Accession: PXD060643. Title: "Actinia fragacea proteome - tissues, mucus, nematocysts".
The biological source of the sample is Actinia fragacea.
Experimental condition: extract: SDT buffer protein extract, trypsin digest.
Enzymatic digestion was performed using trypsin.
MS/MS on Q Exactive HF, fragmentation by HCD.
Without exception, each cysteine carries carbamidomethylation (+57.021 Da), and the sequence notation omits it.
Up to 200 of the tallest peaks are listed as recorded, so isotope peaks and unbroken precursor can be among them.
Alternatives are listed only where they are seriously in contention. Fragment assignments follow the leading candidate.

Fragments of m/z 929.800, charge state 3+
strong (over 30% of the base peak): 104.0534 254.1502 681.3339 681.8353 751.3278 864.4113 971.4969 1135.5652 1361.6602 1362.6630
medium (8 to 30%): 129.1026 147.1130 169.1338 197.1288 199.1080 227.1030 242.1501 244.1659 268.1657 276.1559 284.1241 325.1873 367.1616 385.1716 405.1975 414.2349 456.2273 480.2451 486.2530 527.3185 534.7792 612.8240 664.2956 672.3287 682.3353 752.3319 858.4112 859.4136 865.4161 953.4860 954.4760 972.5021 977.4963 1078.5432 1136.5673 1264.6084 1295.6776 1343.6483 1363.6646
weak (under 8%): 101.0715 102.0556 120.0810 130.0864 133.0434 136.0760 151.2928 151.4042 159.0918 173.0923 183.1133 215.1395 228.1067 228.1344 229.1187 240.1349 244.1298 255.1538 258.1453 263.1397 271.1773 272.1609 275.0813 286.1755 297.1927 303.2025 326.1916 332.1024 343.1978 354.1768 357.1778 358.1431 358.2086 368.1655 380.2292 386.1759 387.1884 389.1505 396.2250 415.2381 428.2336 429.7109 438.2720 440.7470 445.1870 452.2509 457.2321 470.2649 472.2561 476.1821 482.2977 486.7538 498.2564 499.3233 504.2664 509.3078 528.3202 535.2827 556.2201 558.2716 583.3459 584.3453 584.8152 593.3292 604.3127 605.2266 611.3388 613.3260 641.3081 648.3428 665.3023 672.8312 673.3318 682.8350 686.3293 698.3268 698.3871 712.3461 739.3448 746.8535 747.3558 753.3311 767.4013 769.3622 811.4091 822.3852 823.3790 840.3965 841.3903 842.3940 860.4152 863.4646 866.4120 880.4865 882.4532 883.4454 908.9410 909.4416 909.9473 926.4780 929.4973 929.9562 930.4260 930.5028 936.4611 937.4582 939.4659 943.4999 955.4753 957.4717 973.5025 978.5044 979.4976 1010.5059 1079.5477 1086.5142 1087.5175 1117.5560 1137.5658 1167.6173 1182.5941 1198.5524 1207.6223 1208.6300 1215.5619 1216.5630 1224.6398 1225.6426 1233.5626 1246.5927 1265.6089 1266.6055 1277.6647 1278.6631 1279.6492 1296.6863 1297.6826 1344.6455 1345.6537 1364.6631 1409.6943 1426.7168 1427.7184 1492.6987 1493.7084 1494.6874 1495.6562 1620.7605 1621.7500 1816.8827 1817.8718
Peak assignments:
| m/z | ion |
|---|---|
| 147.11 | y1+ +K |
| 276.16 | y2+ +E |
| 405.20 | y3+ +E |
| 504.27 | y4+ +V |
| 664.30 | y5+ +C |
| 751.33 | y6+ +S |
| 864.41 | y7+ +I |
| 977.50 | y8+ +I |
| 1078.54 | y9+ +T |
| 1135.57 | y10+ +G |
| 1264.61 | y11+ +E |
| 1361.66 | y12+ +P |
| 681.33 | y12++ |
| 1492.70 | y13+ +M |
| 746.85 | y13++ |
| 1620.76 | y15+ +GA |
| 1816.88 | y17+ +PV |
| 908.94 | y17++ |
| 173.09 | b2+ +AT |
| 286.18 | b3+ +L |
| 414.23 | b4+ +Q |
| 527.32 | b5+ +I |
| 698.39 | b7+ +GN |
| 858.41 | b8+ +C |
| 971.50 | b9+ +L |
| 1167.62 | b11+ +PV |
| 1224.64 | b12+ +G |
| 1295.68 | b13+ +A |
| 1426.72 | b14+ +M |
| 129.10 | y1-H2O+ |
| 130.09 | y1-NH3+ |
| 258.15 | y2-H2O+ |
| 387.19 | y3-H2O+ |
| 486.25 | y4-H2O+ |
| 367.16 | y6-H2O++ |
| 480.25 | y8-H2O++ |
| 1117.56 | y10-H2O+ |
| 1246.59 | y11-H2O+ |
| 1343.65 | y12-H2O+ |
| 672.33 | y12-H2O++ |
| 268.17 | b3-H2O+ |
| 396.23 | b4-H2O+ |
| 509.31 | b5-H2O+ |
| 840.40 | b8-H2O+ |
| 841.39 | b8-NH3+ |
| 953.49 | b9-H2O+ |
| 954.48 | b9-NH3+ |
| 1207.62 | b12-NH3+ |
| 1277.66 | b13-H2O+ |
| 1409.69 | b14-NH3+ |
| 499.32 | a5+ |
| 943.50 | a9+ |
| 169.13 | internal PV-CO |
| 197.13 | internal PV |
| 199.11 | internal PE-CO |
| 215.14 | internal TL |
| 227.10 | internal PE |
| 228.13 | internal VGA |
| 229.12 | internal VE |
| 242.15 | internal LQ |
| 254.15 | internal PVG |
| 272.16 | internal GTI |
| 275.08 | internal NC |
| 284.12 | internal PEG |
| 325.19 | internal PVGA |
| 332.10 | internal GNC |
| 343.20 | internal TLQ |
| 358.14 | internal MPE |
| 385.17 | internal PEGT |
| 389.15 | internal CVE |
| 445.19 | internal IGNC |
| 456.23 | internal PVGAM |
| 476.18 | internal SCVE |
| 498.26 | internal PEGTI |
| 611.34 | internal PEGTII |
| 101.07 | Q immonium |
| 102.06 | E immonium |
| 104.05 | M immonium |
| 133.04 | C(cam) immonium |
| 228.11 | internal PE 13C |
| 255.15 | internal PVG 13C |
| 326.19 | internal PVGA 13C |
| 386.18 | internal PEGT 13C |
| 415.24 | b4+ 13C |
| 457.23 | internal PVGAM 13C |
| 528.32 | b5+ 13C |
| 665.30 | y5+ 13C |
| 672.83 | y12-H2O++ 13C |
| 673.33 | y12-H2O++ 13C2 |
| 681.84 | y12++ 13C |
| 682.34 | y12++ 13C2 |
| 682.84 | y12++ 13C3 |
| 747.36 | y13++ 13C |
| 752.33 | y6+ 13C |
| 753.33 | y6+ 13C2 |
| 842.39 | b8-NH3+ 13C |
| 859.41 | b8+ 13C |
| 860.42 | b8+ 13C2 |
| 865.42 | y7+ 13C |
| 866.41 | y7+ 13C2 |
| 909.44 | y17++ 13C |
| 909.95 | y17++ 13C2 |
| 955.48 | b9-NH3+ 13C |
| 972.50 | b9+ 13C |
| 973.50 | b9+ 13C2 |
| 978.50 | y8+ 13C |
| 1079.55 | y9+ 13C |
| 1136.57 | y10+ 13C |
| 1137.57 | y10+ 13C2 |
| 1208.63 | b12-NH3+ 13C |
| 1225.64 | b12+ 13C |
| 1265.61 | y11+ 13C |
| 1266.61 | y11+ 13C2 |
| 1296.69 | b13+ 13C |
| 1297.68 | b13+ 13C2 |
| 1344.65 | y12-H2O+ 13C |
| 1345.65 | y12-H2O+ 13C2 |
| 1362.66 | y12+ 13C |
| 1363.66 | y12+ 13C2 |
| 1364.66 | y12+ 13C3 |
| 1427.72 | b14+ 13C |
| 1493.71 | y13+ 13C |
| 1621.75 | y15+ 13C |
| 1817.87 | y17+ 13C |
What it could be:
1. ATLQIGNCLPVGAMPEGTIISCVEEK - near certain
Formula: C118H199N31O40S3
Backbone bonds with an ion: 22 of 25
Protein: Large ribosomal subunit protein uL2 (LOC116300781, A0A6P8IFR2)
Observed mass: 2786.378 Da
Order not shown by the fragments: A1-T2, G6-N7, P10-V11